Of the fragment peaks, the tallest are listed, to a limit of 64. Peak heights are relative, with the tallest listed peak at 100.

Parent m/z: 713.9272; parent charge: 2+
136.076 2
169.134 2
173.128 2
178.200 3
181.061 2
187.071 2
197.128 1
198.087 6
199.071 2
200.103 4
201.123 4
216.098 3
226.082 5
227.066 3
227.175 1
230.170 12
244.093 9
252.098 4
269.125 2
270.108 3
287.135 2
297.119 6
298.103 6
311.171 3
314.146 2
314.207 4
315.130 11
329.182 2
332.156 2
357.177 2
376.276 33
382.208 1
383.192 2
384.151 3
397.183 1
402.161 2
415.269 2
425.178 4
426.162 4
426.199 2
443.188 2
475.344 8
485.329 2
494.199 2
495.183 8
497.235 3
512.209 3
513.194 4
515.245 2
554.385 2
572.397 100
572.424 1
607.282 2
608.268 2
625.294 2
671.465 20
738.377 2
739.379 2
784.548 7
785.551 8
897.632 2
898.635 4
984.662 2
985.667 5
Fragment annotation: y1 +K[TMT6plex] at 376.276 | y2 +V at 475.344 | y3 +P at 572.397 | y4 +V at 671.465 | y5 +L at 784.548 | y6 +L at 897.632 | y7 +S at 984.662 | b2 +QD at 244.093 | b3 +A at 315.130 | b4 +Q at 443.188 | y3-H2O at 554.385 | b2-H2O at 226.082 | b2-NH3 at 227.066 | b3-H2O at 297.119 | b3-NH3 at 298.103 | b4-H2O at 425.178 | b4-NH3 at 426.162 | b5-H2O at 512.209 | b5-NH3 at 513.194 | b6-H2O at 625.294 | b7-H2O at 738.377 | a2 at 216.098 | a3 at 287.135 | int(VP-CO) at 169.134 | int(SL-CO) at 173.128 | int(DA) at 187.071 | int(VP) at 197.128 | int(AQ) at 200.103 | int(SL) at 201.123 | int(LL) at 227.175 | int(QSL-H2O) at 311.171 | int(SLL) at 314.207 | int(QSL) at 329.182 | int(DAQS) at 402.161 | cleaved tag at 230.170
Match: QDAQSLLVPVK[TMT6plex] (near certain, 99%)
Modifications: a TMT 6/10/11-plex tag on K11
Chemical formula: C61[13C]4H112N15[15N]O19
Backbone bonds with an ion: 9 of 10
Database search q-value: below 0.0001
Organism: Mus musculus
Stretches of unproven order: Q1-D2

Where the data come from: Material from Mus musculus was analysed. Experimental condition: run type: fraction series; material: liver; genotype: Hlcs floxed; time: 24 h fasted; tmt mix: eGFP-injected control and iCre-injected Hlcs liver knockout; fraction: 13. Peptides were generated by digestion with trypsin. Mass spectrometer Orbitrap Fusion Lumos, fragmentation HCD.